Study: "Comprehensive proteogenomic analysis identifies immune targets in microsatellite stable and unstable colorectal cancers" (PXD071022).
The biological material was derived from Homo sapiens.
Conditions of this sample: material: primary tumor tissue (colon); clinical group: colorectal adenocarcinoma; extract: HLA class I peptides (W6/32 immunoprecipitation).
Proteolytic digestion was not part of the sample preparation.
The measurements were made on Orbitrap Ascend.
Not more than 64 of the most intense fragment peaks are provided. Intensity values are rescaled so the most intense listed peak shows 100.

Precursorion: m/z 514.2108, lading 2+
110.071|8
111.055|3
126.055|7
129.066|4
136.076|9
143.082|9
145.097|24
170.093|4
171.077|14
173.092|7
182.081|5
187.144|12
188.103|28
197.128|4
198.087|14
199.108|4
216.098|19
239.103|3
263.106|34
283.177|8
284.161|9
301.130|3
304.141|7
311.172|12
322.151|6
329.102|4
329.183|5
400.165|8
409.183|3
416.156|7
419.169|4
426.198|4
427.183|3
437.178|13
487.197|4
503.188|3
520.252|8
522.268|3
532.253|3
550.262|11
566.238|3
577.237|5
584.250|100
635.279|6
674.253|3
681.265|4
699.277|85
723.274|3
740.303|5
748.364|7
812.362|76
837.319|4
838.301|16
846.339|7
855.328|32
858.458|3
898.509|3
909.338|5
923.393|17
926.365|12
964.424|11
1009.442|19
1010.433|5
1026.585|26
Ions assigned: 182.081 [y1], 239.103 [y2], 577.237 [y5], 740.303 [y6], 855.328 [y7], 926.365 [y8], 173.092 [b2], 846.339 [b8], 723.274 [y6-17], 837.319 [y7-18], 838.301 [y7-17], 909.338 [y8-17], 145.097 [a2], 110.071 [imm H], 136.076 [imm Y]
Putative peptide: TADYHSNGY
How sure: 99%
Next best: none found
Elemental formula: C44H58N12O17
Explained intensity: 18%
Bonds covered: 6 of 8
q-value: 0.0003
Source protein: Phosphatidylinositol 3,4,5-trisphosphate-dependent Rac exchanger 1 protein (PREX1, Q8TCU6)
Residues: 345-353
Protein's organism: Homo sapiens
Order taken from the database: H5-N7
Likely also present: NTIDPSHPM[+15.9949] (2+, m/z 514.23): 216.098 [b2], 263.106 [y2], 329.183 [b3], 400.165 [y3], 487.197 [y4], 584.250 [y5], 699.277 [y6], 812.362 [y7]